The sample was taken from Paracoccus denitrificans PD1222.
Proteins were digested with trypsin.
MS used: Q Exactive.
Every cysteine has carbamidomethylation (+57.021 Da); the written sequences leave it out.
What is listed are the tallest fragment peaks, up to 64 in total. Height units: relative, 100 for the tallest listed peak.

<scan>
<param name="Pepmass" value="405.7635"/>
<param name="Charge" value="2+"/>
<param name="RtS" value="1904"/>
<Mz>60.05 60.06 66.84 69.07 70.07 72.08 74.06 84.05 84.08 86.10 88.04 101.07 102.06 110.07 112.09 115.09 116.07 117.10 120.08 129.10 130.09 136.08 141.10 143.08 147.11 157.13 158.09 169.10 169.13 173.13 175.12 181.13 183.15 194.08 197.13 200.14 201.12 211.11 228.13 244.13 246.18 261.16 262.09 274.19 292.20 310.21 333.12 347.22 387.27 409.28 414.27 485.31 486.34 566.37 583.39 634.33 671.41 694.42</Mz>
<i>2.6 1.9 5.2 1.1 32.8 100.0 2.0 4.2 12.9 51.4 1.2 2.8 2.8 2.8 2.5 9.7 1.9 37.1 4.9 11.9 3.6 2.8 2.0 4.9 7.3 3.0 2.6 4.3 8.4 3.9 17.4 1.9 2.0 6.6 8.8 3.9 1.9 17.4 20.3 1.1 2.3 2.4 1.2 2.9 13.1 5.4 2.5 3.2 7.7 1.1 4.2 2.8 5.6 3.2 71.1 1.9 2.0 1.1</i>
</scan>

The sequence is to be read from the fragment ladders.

Precursor m/z = 405.7635, charge = 2+, neutral mass = 809.512 Da.

y ions: C-terminus first, starting mass water plus a proton (19.018):
y1 175.12: +156.10 = R
y2 274.19: +99.07 = V
y3 387.27: +113.08 = L/I
y4 486.34: +99.07 = V
y5 583.39: +97.05 = P
The gap from the last y ion to the whole peptide (MH+) is 227.13, which corresponds to a gap (could be A + R, or L/I + N, or Q + V, in either order)

So far the sequence reads [gap 227.13]PVLVR, with masses in place of the unread parts. L = Leu or Ile.

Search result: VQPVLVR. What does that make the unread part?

- VQ: calculated 227.127, observed 227.13
Peptide mass: 809.512 Da (calculated).

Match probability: 99%
Annotation: 70.07 (imm. P), 72.08 (imm. V), 84.05 (imm. Q-NH3), 86.10 (imm. L/I), 101.07 (imm. Q), 112.09 (imm. R-NH3), 158.09 (y1-NH3), 169.13 (internal PV-CO), 175.12 (y1), 197.13 (internal PV), 200.14 (a2), 211.11 (b2-NH3), 228.13 (b2), 274.19 (y2), 292.20 (y5(2+)), 310.21 (internal PVL), 387.27 (y3), 409.28 (internal PVLV), 486.34 (y4), 566.37 (y5-NH3), 583.39 (y5), 694.42 (y6-NH3)